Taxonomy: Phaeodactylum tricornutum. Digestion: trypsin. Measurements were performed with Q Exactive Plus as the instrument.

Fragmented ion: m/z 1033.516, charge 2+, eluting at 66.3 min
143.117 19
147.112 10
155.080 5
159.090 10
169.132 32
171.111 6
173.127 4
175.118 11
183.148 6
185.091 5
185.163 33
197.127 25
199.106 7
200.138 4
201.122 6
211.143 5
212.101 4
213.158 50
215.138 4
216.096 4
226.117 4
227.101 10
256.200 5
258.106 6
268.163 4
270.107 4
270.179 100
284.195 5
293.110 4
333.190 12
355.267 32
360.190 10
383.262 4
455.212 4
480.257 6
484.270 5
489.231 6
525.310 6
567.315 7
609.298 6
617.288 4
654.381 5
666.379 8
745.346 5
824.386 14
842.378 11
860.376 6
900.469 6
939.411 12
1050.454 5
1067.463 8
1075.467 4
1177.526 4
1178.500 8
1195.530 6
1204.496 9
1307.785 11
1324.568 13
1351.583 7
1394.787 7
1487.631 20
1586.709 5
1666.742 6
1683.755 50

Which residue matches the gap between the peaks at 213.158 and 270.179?
The observed gap, 57.021, agrees with the residue mass of glycine (G), 57.021.

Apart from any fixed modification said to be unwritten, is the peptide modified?
None.

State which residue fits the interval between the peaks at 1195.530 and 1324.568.
Here the gap is 129.038, a match for glutamate (E) with its residue mass of 129.043.

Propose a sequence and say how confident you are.
VLGIPVYEQQDSQEFWK [confident, 99%]

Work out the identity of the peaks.
270.179 [b3] | 213.158 [b2] | 1683.755 [y13] | 185.163 [a2] | 169.132 [PV-CO internal] | 355.267 [a4] | 197.127 [PV internal] | 1487.631 [y11] | 143.117 [LG-CO internal] | 824.386 [y6] | 1324.568 [y10] | 939.411 [y7] | 333.190 [y2] | 842.378 [y13 2+] | 147.112 [y1] | 159.090 [W immonium] | 360.190 [PVY internal] | 1067.463 [y8] | 1178.500 [y9-NH3] | 609.298 [y4] | 480.257 [y3] | 258.106 [EQ internal] | 1195.530 [y9] | 489.231 [PVYE internal] | 183.148 [IP-CO internal] | 171.111 [LG internal] | 1050.454 [y8-NH3] | 211.143 [IP internal] | 284.195 [LGI internal] | 1586.709 [y12] | 745.346 [PVYEQQ internal] | 617.288 [PVYEQ internal] | 268.163 [GIP internal] | 293.110 [YE internal] | 216.096 [SQ internal] | 1177.526 [y9-H2O] | 383.262 [b4]

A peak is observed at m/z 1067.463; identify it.
At m/z 1067.463: y8, corresponding to the last 8 residues (QDSQEFWK), charge 1+.